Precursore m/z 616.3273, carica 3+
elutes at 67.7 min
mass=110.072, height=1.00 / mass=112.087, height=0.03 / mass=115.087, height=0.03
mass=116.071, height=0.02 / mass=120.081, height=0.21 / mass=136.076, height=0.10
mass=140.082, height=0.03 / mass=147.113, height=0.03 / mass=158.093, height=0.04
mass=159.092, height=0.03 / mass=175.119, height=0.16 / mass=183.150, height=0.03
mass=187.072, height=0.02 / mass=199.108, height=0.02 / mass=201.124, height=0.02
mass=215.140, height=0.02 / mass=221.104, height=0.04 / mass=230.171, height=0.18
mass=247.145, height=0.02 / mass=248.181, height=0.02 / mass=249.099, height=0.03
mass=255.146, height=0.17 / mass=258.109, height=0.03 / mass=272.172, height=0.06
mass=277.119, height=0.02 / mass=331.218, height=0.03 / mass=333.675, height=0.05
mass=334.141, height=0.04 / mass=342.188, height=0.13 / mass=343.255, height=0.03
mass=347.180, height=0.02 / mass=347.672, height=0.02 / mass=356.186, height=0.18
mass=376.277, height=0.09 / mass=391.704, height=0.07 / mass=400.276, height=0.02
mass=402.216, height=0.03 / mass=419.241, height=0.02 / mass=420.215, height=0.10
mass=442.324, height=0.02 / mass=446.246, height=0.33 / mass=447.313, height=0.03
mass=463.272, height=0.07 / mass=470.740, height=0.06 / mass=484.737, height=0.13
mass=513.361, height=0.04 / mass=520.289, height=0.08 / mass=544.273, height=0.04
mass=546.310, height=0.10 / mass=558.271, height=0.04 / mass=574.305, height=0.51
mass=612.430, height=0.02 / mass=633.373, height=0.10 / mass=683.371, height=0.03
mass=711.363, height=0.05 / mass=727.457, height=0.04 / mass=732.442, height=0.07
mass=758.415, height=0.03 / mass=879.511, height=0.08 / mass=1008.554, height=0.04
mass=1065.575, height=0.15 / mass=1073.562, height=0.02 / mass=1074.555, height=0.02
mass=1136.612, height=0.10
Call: [TMT6plex]-TDQHAGEFVITFPR 99%
Error: +1.3 ppm; Explained intensity: 80%; Protein: Lysine-specific demethylase 5 (Kdm5, Q9VMJ7); Protein positions: 709-722; Species: Drosophila melanogaster; Measured neutral mass: 1845.960 Da; Residues whose order the peaks leave open: none
Peak labels: 110.07 -> Imm-H | 574.31 -> b3 | 446.25 -> b2 | 120.08 -> Imm-F | 230.17 -> whole tag | 356.19 -> b4^2 | 255.15 -> y2-NH3 | 175.12 -> y1 | 1065.58 -> y9 | 484.74 -> b7^2 | 420.22 -> b6^2 | 546.31 -> a3 | 633.37 -> y5 | 1136.61 -> y10 | 879.51 -> y7 | 520.29 -> y4 | 732.44 -> y6 | 391.70 -> b5^2 | 272.17 -> y2 | 711.36 -> b4 | 334.14 -> internal-GEF | 158.09 -> y1-NH3 | 558.27 -> b8^2 | 1008.55 -> y8 | 112.09 -> Imm-R-NH3 | 402.22 -> y3-NH3 | 683.37 -> a4 | 258.11 -> internal-AGE | 331.22 -> b1 | 277.12 -> internal-EF | 347.18 -> b4-H2O^2 | 419.24 -> y3 | 215.14 -> internal-IT | 347.67 -> b4-NH3^2 | 247.15 -> internal-FV | 187.07 -> internal-GE

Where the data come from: Species of origin: Drosophila melanogaster. Experimental condition: extract: iPOND streptavidin pull-down of EdU-labelled nascent chromatin; multiplexed conditions: EdU pulse and thymidine chase replicates. The protease here was trypsin. Fragmentation method: HCD.